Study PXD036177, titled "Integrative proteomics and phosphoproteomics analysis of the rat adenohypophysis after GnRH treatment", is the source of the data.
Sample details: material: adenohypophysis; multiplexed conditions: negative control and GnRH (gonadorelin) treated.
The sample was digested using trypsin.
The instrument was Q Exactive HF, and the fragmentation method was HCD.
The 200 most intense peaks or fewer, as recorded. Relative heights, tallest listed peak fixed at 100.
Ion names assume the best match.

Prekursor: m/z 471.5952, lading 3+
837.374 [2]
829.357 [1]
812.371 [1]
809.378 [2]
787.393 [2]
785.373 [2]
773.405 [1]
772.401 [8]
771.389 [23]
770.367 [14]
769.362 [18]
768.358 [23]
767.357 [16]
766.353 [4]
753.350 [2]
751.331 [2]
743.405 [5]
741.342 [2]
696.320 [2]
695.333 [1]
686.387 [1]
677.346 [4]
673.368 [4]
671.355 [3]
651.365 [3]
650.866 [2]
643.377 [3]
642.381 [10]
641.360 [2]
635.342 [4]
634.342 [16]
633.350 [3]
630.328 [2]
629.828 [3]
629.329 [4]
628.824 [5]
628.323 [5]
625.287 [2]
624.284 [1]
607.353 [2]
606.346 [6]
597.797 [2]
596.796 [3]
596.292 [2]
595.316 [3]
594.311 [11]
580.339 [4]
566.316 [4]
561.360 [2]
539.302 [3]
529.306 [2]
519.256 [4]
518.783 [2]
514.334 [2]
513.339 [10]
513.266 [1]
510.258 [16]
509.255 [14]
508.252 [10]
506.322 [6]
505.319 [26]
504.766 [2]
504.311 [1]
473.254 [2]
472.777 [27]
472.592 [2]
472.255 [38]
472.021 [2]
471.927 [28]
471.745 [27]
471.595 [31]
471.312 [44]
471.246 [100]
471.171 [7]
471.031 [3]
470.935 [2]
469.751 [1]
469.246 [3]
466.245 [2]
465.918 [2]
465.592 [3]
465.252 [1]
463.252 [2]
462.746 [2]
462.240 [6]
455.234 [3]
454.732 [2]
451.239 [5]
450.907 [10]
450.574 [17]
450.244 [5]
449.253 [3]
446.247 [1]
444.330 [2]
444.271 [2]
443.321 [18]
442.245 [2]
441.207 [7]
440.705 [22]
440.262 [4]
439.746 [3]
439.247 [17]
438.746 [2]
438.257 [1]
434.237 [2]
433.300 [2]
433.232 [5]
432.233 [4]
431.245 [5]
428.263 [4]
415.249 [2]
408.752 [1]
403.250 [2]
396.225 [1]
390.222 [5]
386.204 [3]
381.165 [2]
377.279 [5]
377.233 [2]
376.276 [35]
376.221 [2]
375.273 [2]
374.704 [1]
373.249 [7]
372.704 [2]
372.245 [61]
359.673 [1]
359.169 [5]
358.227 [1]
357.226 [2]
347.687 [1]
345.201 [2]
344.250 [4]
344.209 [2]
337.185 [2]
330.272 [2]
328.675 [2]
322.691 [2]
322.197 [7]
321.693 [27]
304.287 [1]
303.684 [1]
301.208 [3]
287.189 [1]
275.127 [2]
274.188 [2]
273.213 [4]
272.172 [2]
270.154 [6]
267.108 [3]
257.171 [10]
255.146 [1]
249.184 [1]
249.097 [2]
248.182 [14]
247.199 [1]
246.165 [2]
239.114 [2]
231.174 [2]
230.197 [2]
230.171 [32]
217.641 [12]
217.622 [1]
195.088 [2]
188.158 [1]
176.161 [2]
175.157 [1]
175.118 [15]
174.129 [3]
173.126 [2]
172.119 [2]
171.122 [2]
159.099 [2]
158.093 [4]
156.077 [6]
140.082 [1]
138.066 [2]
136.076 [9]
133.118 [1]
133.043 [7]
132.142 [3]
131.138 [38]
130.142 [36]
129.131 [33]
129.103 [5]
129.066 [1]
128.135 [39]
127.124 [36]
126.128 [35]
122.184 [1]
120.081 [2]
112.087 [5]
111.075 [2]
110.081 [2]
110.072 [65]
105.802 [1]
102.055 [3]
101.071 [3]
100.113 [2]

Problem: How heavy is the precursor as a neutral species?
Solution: M = (m/z − 1.00728) × 3 = 1411.764 Da.

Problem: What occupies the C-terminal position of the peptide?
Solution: K, lysine.

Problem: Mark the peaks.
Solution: 101.071 (imm(Q)); 102.055 (imm(E)); 110.072 (imm(H)); 111.075 (imm(H) iso1); 120.081 (imm(F)); 126.128 (reporter ion); 127.124 (reporter ion); 128.135 (reporter ion); 129.131 (reporter ion); 130.142 (reporter ion); 131.138 (reporter ion); 132.142 (reporter ion iso1); 230.171 (intact tag); 231.174 (intact tag iso1); 321.693 (y3++); 322.197 (y3++ iso1); 376.276 (y1); 377.279 (y1 iso1); 386.204 (b4++); 390.222 (y4++); 454.732 (b5++); 465.592 (p-H2O+++); 465.918 (p-NH3+++); 471.595 (p+++); 471.927 (p+++ iso1); 505.319 (y2); 506.322 (y2 iso1); 519.256 (b6++); 606.346 (a3); 607.353 (a3 iso1); 634.342 (b3); 635.342 (b3 iso1); 642.381 (y3)

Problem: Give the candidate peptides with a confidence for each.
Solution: {"[TMT6plex]-FQEHHEK[TMT6plex]": "very strong, 98%"}
Probably co-isolated: [TMT6plex]-GGSYM[Oxidation]C[Carbamidomethyl]HK[TMT6plex]/3 at m/z 471.91, with 431.245 (b3); 513.339 (y2); 594.311 (b4); 673.368 (y3); 741.342 (b5)